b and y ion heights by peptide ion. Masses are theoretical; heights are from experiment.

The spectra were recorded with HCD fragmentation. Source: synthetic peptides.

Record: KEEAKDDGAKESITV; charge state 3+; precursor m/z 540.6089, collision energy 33
118.086 53 y1
219.134 100 y2
258.145 5 b2
351.177 7 b6^2
387.187 5 b3
408.690 13 b7^2
437.201 2 b8^2
458.225 9 b4
472.720 2 b9^2
536.767 8 b10^2
586.320 9 b5
601.288 10 b11^2
617.320 2 y12^2
644.804 22 b12^2
676.388 2 y6
681.841 2 y13^2
701.346 33 b6
746.362 5 y14^2
751.870 16 b14^2
804.446 3 y8
816.373 6 b7
944.432 7 b9
1072.527 2 b10

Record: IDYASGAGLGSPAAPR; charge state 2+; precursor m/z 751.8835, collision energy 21
175.119 2 y1
229.118 6 b2
272.172 57 y2
343.209 14 y3
392.182 23 b3
414.246 2 y4
463.219 21 b4
511.299 56 y5
520.778 4 y12^2
550.251 12 b5
556.296 5 y13^2
598.331 27 y6
607.272 7 b6
637.828 30 y14^2
655.352 100 y7
678.309 30 b7
695.341 3 y15^2
735.331 18 b8
768.436 18 y8
825.458 62 y9
848.415 27 b9
896.495 14 y10
905.436 8 b10
953.516 29 y11
992.468 12 b11
1040.548 33 y12
1111.585 10 y13
1160.558 3 b13
1231.595 11 b14
1274.649 2 y14

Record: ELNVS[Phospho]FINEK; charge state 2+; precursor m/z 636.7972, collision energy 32
147.113 70 y1
243.134 31 b2
276.155 28 y2
357.177 41 b3
390.198 100 y3
456.245 13 b4
503.282 42 y4
650.351 44 y5
817.349 56 y6
916.418 18 y7
1126.482 79 b9

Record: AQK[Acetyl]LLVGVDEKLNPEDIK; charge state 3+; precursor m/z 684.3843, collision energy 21
147.113 2 y1
200.103 20 b2
260.197 12 y2
370.208 22 b3
483.293 9 b4
543.295 4 y9^2
596.377 7 b5
600.809 4 y10^2
601.319 6 y5
650.343 4 y11^2
668.895 2 b12^2
678.854 33 y12^2
695.445 9 b6
715.362 3 y6
725.917 4 b13^2
728.388 23 y13^2
752.466 1 b7
784.930 36 y14^2
828.446 4 y7
841.472 56 y15^2
851.535 2 b8
896.478 9 b16^2
926.525 100 y16^2

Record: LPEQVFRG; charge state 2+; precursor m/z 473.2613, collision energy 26
211.144 6 b2
232.140 2 y2
340.187 2 b3
368.193 1 y6^2
379.209 6 y3
416.719 100 y7^2
435.745 2 b7^2
468.245 2 b4
478.277 6 y4
567.314 1 b5
606.336 7 y5
735.378 11 y6
832.431 7 y7

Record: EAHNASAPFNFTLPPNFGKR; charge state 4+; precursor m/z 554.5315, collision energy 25
175.119 3 y1
240.138 1 y6^3
262.117 6 b5^2
311.177 1 y5^2
338.146 1 b3
341.151 3 b7^2
359.703 3 y6^2
360.235 1 y3
389.678 21 b8^2
392.889 2 y10^3
408.230 100 y7^2
430.903 2 y11^3
463.212 3 b9^2
464.772 23 y8^2
512.277 37 y13^3
515.296 32 y9^2
520.233 8 b10^2
523.226 6 b5
535.956 4 y14^3
588.830 23 y10^2
593.767 12 b11^2
610.258 8 b6
644.291 2 b12^2
645.851 27 y11^2
681.295 47 b7
718.399 14 y6
719.385 13 y12^2
767.912 12 y13^2
778.348 1 b8
803.430 1 y14^2
815.452 37 y7
882.465 1 y16^2
925.416 11 b9
928.536 3 y8
1029.584 3 y9
1039.459 7 b10

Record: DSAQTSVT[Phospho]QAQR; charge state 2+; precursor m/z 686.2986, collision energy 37
175.119 92 y1
203.066 99 b2
274.103 35 b3
303.178 67 y2
374.215 100 y3
402.162 24 b4
502.273 100 y4
503.210 15 b5
683.287 18 y5
782.356 8 y6
869.388 51 y7
970.435 56 y8

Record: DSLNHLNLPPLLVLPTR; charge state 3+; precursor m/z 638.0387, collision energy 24
243.655 2 y4^2
349.732 3 y6^2
373.219 32 y3
397.693 4 b7^2
454.235 9 b8^2
454.800 3 y8^2
486.303 34 y4
502.762 30 b9^2
503.326 100 y9^2
551.288 22 b10^2
559.868 1 y10^2
585.372 44 y5
607.830 29 b11^2
664.372 32 b12^2
680.336 1 b6
698.456 26 y6
713.906 16 b13^2
770.448 2 b14^2
794.379 13 b7
811.540 8 y7
907.463 73 b8
908.593 41 y8
1004.516 3 b9
1005.646 10 y9
1214.653 12 b11
1327.737 4 b12

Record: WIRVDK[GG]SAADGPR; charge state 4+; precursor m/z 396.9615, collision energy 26
136.589 4 y2^2
165.100 7 y3^2
175.119 11 y1
222.614 3 y4^2
272.172 25 y2
300.171 2 b2
329.193 100 y3
381.209 1 b9^3
444.220 88 y4
456.272 3 b3
456.756 3 b6^2
466.920 8 y12^3
500.272 2 b7^2
515.257 53 y5
535.791 4 b8^2
555.340 1 b4
571.309 1 b9^2
586.294 13 y6
670.367 6 b5
673.326 7 y7

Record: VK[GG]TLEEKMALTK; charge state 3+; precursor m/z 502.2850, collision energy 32
147.113 86 y1
248.160 39 y2
342.214 14 b2
343.198 6 b5^2
346.212 8 y6^2
361.245 16 y3
410.733 13 y7^2
432.282 28 y4
443.261 12 b3
475.255 5 y8^2
531.797 17 y9^2
537.287 9 b8^2
556.345 6 b4
563.322 66 y5
572.805 11 b9^2
582.321 100 y10^2
629.347 6 b10^2
685.388 13 b5
691.417 22 y6
703.390 55 y11^2
814.430 14 b6
820.460 25 y7
949.502 29 y8
1062.586 10 y9
1163.634 12 y10